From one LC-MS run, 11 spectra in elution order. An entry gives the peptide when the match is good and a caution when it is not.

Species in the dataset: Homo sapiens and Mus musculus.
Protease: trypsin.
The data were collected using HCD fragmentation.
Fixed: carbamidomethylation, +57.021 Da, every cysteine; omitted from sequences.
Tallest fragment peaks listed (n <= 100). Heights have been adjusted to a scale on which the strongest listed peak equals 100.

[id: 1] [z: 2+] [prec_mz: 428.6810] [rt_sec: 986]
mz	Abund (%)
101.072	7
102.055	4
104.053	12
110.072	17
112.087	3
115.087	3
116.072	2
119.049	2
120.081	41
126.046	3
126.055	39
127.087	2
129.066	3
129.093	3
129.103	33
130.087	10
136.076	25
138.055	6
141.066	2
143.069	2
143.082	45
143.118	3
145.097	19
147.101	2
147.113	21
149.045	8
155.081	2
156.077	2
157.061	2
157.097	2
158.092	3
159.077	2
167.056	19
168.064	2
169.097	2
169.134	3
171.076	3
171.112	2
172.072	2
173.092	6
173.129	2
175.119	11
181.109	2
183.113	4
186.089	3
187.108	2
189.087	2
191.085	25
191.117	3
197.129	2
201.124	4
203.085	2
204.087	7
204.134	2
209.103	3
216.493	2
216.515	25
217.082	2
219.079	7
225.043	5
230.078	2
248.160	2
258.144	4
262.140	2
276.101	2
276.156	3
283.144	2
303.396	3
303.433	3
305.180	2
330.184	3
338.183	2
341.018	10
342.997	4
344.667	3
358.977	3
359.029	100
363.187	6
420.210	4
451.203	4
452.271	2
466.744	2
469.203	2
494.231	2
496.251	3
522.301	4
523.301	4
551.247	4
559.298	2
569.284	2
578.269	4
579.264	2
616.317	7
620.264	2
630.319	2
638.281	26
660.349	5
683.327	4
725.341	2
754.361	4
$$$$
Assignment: no reliable match
Measured neutral mass: 855.347 Da

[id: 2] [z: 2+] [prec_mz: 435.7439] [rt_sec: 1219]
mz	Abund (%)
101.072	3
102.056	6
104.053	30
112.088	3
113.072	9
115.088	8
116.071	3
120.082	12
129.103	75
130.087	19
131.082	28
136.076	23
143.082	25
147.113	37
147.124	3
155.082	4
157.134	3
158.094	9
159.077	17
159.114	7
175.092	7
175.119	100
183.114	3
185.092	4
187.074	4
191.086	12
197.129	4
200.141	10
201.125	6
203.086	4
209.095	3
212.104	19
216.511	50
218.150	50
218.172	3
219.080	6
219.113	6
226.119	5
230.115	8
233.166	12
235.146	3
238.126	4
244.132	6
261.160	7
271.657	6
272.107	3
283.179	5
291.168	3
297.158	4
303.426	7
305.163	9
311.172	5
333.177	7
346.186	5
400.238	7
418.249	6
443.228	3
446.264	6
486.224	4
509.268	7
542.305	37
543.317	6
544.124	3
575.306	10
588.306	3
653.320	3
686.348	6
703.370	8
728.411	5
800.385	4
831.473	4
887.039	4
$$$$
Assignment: no peptide assigned
Measured neutral mass: 869.473 Da

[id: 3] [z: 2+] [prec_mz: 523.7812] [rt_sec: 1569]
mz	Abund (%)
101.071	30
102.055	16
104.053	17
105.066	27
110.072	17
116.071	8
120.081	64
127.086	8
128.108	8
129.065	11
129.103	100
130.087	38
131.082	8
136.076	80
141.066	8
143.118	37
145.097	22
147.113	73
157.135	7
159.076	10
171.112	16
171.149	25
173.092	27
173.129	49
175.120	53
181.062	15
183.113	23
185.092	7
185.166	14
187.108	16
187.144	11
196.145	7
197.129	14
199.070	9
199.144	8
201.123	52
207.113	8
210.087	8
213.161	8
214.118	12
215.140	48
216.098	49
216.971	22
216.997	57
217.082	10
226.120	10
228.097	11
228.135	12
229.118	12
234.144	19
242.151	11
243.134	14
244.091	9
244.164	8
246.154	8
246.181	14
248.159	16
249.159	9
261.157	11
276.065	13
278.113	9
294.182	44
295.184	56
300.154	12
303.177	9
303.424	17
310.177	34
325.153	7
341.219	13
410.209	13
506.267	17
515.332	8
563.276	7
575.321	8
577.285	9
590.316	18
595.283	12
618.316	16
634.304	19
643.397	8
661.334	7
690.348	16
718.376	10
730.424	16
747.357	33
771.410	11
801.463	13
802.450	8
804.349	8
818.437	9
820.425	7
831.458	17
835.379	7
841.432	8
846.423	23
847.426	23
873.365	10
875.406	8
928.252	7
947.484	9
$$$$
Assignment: no peptide assigned
Measured neutral mass: 1045.548 Da

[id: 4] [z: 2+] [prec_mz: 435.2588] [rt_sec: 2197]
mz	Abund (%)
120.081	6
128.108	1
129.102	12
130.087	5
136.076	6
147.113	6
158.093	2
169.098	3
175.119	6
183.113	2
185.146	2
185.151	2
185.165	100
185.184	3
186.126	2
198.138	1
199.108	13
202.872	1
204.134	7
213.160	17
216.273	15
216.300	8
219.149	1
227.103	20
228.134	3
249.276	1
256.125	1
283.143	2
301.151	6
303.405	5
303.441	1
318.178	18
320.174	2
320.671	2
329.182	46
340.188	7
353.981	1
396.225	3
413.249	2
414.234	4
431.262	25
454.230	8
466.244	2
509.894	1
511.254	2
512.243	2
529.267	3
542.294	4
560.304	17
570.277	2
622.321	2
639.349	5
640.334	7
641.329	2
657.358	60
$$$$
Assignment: VIPELNGK
Assignment confidence: 0.85
Next best: VLPELNGK (confidence 0.10)
Mass alone cannot separate the I and L versions.
Error: +1.4 ppm | Measured neutral mass: 868.503 Da
Explained peaks for the first candidate:
m/z 147.113: y1+ +K
m/z 204.134: y2+ +G
m/z 318.178: y3+ +N
m/z 431.262: y4+ +L
m/z 560.304: y5+ +E
m/z 657.358: y6+ +P
m/z 329.182: y6++
m/z 213.160: b2+ +VI
m/z 129.102: y1-H2O+
m/z 130.087: y1-NH3+
m/z 186.126: y2-H2O+
m/z 301.151: y3-NH3+
m/z 413.249: y4-H2O+
m/z 414.234: y4-NH3+
m/z 542.294: y5-H2O+
m/z 639.349: y6-H2O+
m/z 640.334: y6-NH3+
m/z 320.174: y6-H2O++
m/z 320.671: y6-NH3++
m/z 185.165: a2+
m/z 199.108: int PE-CO
m/z 227.103: int PE
m/z 228.134: int LN
m/z 340.188: int IPE
m/z 454.230: int PELN
m/z 511.254: int PELNG

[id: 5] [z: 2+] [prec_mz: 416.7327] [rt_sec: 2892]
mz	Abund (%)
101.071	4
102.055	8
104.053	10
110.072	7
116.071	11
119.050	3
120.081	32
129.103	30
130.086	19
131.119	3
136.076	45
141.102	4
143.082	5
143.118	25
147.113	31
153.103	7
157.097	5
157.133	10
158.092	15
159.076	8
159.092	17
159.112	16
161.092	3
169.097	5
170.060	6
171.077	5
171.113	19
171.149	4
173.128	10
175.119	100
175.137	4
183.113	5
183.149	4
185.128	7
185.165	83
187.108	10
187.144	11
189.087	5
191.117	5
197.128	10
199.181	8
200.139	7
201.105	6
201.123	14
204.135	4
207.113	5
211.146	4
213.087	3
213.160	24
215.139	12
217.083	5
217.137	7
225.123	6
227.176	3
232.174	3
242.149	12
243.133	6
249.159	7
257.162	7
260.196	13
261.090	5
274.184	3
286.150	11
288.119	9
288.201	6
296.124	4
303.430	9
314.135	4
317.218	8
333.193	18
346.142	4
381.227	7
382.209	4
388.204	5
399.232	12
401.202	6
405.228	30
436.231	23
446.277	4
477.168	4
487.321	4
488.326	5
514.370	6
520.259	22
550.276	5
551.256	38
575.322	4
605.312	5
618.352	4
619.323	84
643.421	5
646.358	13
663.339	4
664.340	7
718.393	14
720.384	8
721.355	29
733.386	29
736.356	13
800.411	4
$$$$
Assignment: VSAEIWK
Assignment confidence: 0.45
Next best: VSAELWK (confidence 0.45)
Mass alone cannot separate the I and L versions.
Measured neutral mass: 831.451 Da
Explained peaks for the first candidate:
m/z 147.113: y1+ +K
m/z 333.193: y2+ +W
m/z 446.277: y3+ +I
m/z 575.322: y4+ +E
m/z 646.358: y5+ +A
m/z 733.386: y6+ +S
m/z 187.108: b2+ +VS
m/z 129.103: y1-H2O+
m/z 130.086: y1-NH3+
m/z 169.097: b2-H2O+
m/z 159.112: a2+
m/z 102.055: Imm-E
m/z 159.092: Imm-W

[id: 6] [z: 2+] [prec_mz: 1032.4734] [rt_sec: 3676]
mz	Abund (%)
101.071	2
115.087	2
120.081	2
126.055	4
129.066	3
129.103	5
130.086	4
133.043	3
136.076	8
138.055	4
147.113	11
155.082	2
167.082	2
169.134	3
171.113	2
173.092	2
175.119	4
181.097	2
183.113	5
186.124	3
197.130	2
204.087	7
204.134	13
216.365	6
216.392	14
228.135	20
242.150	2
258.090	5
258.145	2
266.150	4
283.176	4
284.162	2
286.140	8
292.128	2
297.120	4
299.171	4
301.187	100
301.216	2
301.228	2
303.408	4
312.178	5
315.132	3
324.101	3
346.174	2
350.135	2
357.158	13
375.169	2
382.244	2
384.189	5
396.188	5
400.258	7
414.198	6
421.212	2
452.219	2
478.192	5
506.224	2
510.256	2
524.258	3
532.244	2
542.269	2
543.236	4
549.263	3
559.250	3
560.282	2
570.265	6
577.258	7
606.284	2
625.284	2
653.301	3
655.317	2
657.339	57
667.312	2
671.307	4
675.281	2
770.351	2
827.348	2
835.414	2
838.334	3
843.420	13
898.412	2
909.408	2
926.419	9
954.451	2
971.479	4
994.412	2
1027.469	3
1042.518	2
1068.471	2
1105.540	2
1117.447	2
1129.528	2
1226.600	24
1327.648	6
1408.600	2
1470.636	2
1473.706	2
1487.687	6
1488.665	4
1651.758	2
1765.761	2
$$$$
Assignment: no peptide assigned
Measured neutral mass: 2062.932 Da

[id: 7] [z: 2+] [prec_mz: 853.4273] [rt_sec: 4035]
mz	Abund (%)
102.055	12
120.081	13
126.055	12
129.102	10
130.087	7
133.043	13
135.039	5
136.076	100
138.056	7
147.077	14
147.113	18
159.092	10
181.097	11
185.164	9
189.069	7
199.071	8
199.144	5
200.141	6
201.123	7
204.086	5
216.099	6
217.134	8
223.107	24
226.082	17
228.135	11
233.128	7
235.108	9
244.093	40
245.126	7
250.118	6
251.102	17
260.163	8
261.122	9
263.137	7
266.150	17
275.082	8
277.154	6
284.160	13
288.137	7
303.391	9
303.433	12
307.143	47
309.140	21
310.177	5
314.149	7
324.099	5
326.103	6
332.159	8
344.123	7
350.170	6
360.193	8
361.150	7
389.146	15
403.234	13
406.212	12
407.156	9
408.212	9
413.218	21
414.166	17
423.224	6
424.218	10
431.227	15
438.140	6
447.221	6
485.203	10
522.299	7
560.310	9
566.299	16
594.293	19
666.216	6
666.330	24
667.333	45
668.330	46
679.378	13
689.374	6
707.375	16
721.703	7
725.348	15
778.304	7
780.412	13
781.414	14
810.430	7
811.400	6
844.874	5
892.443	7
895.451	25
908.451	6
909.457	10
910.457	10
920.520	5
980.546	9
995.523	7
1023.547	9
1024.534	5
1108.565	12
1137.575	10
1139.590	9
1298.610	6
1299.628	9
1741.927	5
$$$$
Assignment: none found
Measured neutral mass: 1704.840 Da

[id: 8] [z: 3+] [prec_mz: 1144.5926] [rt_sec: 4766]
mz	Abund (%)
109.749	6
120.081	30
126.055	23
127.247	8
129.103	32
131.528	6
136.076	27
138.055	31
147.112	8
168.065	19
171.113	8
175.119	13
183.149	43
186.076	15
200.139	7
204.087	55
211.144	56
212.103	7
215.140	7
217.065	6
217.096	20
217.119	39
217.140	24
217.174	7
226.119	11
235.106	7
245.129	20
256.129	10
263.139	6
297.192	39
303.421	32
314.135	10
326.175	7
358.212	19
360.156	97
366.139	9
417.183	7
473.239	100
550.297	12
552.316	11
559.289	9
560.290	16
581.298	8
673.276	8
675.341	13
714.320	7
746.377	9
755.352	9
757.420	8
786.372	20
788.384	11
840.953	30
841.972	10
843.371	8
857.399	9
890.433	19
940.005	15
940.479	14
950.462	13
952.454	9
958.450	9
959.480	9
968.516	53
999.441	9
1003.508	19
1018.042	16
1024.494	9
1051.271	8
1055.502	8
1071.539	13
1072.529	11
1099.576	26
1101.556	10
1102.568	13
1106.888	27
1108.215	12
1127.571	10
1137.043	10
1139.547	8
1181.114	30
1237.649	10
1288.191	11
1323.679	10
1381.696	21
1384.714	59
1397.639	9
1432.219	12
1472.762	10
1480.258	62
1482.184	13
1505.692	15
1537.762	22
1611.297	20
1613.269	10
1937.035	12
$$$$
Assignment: none found
Measured neutral mass: 3430.756 Da

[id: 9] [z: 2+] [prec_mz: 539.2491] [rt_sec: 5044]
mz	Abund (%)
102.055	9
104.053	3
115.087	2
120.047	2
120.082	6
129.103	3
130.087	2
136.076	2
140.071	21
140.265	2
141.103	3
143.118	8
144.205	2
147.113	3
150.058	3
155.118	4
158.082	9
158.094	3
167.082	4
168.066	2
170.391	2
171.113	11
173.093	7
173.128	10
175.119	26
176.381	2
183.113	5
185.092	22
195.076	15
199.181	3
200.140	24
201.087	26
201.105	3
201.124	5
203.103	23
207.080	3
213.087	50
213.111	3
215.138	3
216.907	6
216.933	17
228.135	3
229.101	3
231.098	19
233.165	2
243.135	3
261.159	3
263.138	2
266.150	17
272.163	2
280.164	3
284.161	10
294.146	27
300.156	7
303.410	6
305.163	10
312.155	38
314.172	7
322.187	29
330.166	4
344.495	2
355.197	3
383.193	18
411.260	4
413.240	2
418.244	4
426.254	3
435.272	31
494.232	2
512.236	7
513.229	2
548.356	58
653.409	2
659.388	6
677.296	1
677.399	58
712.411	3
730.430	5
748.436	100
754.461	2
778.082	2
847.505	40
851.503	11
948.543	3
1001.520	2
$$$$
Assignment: no reliable match
Measured neutral mass: 1076.484 Da

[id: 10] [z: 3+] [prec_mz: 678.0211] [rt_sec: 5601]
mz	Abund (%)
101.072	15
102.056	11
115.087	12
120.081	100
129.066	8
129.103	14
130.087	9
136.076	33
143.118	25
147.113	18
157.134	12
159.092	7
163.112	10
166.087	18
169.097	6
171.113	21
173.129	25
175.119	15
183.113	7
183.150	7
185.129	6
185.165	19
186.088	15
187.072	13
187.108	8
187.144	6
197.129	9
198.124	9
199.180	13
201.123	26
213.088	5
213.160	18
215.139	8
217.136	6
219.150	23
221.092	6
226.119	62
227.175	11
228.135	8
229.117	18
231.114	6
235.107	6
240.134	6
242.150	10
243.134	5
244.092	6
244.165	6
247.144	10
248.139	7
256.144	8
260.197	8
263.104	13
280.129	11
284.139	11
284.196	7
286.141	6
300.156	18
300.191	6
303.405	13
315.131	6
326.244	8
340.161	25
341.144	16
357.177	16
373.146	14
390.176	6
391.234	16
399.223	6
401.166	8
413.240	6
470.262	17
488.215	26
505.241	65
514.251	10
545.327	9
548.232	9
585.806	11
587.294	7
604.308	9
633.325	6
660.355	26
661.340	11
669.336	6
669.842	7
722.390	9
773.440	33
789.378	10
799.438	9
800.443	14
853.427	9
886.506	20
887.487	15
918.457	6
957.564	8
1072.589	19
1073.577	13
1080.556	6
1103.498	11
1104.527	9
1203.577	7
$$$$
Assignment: no peptide assigned
Measured neutral mass: 2031.041 Da

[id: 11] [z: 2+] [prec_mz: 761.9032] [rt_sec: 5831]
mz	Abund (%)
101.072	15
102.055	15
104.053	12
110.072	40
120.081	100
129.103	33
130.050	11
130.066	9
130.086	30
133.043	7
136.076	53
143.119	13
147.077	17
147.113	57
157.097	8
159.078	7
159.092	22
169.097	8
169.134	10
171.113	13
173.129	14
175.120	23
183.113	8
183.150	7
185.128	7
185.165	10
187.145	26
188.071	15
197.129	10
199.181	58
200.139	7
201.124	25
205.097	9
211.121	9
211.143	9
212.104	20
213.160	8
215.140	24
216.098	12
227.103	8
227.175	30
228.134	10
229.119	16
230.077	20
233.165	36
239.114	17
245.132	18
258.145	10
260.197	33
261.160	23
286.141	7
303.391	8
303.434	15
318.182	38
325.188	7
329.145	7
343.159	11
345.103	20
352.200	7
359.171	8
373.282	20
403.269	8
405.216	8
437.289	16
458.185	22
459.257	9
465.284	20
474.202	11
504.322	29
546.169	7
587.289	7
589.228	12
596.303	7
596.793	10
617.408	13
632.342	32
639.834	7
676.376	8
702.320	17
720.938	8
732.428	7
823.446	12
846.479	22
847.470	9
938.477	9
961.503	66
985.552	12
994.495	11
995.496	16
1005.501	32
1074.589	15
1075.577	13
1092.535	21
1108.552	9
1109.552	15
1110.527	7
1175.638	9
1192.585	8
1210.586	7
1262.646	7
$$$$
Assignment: LFGLSPFEPWTTK
Assignment confidence: 0.75
Next best: none close
Measured neutral mass: 1521.792 Da
Explained peaks:
m/z 147.113: y1+ +K
m/z 632.342: y5+
m/z 1005.501: y8+ +PFE
m/z 1092.535: y9+ +S
m/z 1262.646: y11+ +GL
m/z 261.160: b2+ +LF
m/z 318.182: b3+ +G
m/z 129.103: y1-H2O+
m/z 130.086: y1-NH3+
m/z 233.165: a2+
m/z 258.145: int GLS
m/z 405.216: int FGLS
m/z 102.055: Imm-E
m/z 120.081: Imm-F
m/z 159.092: Imm-W
Probably co-isolated: IITHPNFNGNTLDNDIMLIK (3+), giving b2+ 227.175, y2+ 260.197, y3+ 373.282, b4+ 465.284, y4+ 504.322, y5+ 617.408, b6+ 676.376, y6+ 732.428, b7+ 823.446, y7+ 846.479, y8+ 961.503, y9+ 1074.589, b10+ 1108.552, y10+ 1175.638